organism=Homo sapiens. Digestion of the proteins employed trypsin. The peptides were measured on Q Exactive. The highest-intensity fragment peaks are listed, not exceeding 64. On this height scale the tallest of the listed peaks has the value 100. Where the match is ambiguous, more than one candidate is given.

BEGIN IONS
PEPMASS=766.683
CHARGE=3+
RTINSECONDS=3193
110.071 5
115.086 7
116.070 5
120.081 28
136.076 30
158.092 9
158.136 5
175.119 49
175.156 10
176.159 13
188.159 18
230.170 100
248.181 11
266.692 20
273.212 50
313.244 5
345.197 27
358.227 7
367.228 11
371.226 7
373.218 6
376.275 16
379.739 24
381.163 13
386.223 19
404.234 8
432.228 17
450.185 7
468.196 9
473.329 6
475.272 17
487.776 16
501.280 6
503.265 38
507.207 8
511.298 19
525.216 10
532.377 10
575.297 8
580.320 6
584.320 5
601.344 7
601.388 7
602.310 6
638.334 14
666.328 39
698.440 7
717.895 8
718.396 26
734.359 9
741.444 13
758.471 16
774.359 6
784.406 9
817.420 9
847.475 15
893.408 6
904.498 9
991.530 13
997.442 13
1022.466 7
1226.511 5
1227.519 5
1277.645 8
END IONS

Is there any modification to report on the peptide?
Yes, it carries a TMT 6/10/11-plex tag on the N-terminus, phosphorylation on S6 and a TMT 6/10/11-plex tag on K14.

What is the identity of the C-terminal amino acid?
R, arginine.

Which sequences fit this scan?
#1 [+229.1629]-DSAYFS[+79.9663]DNDSEPEK[+229.1629]R: near certain

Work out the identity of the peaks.
tag ion (230.170), y1 (175.119), b4 (666.328), b3 (503.265), Imm-Y (136.076), Imm-F (120.081), b1 (345.197), y4^2 (379.739), y2^2 (266.692), a3 (475.272), b2 (432.228), y6^2 (487.776), y4 (758.471), a4 (638.334), b7-98 (997.442), y4-17 (741.444), y2 (532.377), y1-17 (158.092), a2 (404.234), y4-17^2 (371.226), y8^2 (602.310), b9-98 isotope (1227.519), b9-98 (1226.511)

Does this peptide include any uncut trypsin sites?
Missed sites: 1, after K14.

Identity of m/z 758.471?
m/z 758.471 is due to y4, that is, the last 4 residues (PEKR), charge 1+.

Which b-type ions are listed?
b1, b2, b3 and b4.